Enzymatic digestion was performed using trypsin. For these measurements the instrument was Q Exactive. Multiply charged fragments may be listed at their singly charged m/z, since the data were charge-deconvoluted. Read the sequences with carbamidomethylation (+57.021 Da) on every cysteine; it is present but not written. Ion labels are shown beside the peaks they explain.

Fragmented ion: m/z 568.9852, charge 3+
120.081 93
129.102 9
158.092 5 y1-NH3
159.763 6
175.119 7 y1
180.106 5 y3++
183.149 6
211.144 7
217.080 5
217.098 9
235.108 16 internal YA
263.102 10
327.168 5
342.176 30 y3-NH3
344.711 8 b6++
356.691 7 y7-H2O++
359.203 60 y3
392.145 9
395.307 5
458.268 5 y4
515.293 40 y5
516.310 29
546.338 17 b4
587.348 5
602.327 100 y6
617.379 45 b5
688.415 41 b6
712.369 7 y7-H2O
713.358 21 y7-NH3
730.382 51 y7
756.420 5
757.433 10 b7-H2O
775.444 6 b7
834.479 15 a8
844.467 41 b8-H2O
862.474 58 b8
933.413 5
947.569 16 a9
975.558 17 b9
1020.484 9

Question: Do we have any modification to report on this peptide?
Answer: Nope.

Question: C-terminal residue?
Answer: Arginine, symbol R.

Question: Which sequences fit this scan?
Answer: RLIYAASSLQSGVPSR (99%)

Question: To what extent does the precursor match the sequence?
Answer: Taking 568.9846 as the calculated m/z, the error equals +1.1 ppm.

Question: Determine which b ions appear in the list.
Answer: b4, b5, b6, b7, b8 and b9.

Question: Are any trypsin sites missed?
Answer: 1, C-terminal to R1.

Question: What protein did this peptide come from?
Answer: Immunoglobulin kappa variable 1-17 (IGKV1-17, P01599), residues 68 to 83.